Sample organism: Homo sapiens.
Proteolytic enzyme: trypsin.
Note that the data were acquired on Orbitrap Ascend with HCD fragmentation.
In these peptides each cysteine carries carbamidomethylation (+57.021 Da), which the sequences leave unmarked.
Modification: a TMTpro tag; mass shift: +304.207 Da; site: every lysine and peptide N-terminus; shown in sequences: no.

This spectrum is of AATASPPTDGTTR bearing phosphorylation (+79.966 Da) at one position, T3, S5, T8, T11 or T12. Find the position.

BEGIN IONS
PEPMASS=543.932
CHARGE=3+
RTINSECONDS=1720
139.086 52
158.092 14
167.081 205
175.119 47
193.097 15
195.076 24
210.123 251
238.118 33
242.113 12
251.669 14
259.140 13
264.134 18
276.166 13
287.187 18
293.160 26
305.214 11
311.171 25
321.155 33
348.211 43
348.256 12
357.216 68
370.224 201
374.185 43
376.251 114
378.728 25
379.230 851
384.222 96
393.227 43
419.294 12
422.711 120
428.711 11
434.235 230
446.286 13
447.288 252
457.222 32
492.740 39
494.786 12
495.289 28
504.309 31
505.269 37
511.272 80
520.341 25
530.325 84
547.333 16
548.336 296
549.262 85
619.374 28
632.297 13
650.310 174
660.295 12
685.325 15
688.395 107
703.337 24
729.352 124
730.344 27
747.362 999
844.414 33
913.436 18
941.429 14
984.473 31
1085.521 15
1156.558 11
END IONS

AATAS[Phospho]PPTDGTTR, modified at S5. Evidence: b3 at 548.336 and b4 at 619.374. Fits S5. Does not fit T3. There is a fit between y8++ at 422.711, y6 at 650.310 and y7 at 747.362 and S5, and none between y8++ at 422.711, y6 at 650.310 and y7 at 747.362 and T8. The observation of y4 at 434.235, y6 at 650.310 and y7 at 747.362 is consistent with S5 and inconsistent with T11.

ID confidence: 99%
Peak annotations: {"158.092": "y1-NH3", "175.119": "y1", "259.140": "y2-NH3", "276.166": "y2", "305.214": "whole tag", "348.256": "a1", "374.185": "y7++", "376.251": "b1", "419.294": "a2", "422.711": "y8++", "434.235": "y4", "447.288": "b2", "457.222": "y9-H3PO4++", "492.740": "y10-H3PO4++", "511.272": "prec-H3PO4+++", "520.341": "a3", "530.325": "b3-H2O", "548.336": "b3", "549.262": "y5", "619.374": "b4", "632.297": "y6-H2O", "650.310": "y6", "688.395": "b5-H3PO4", "729.352": "y7-H2O", "747.362": "y7", "844.414": "y8", "913.436": "y9-H3PO4", "984.473": "y10-H3PO4", "1085.521": "y11-H3PO4", "1156.558": "y12-H3PO4"}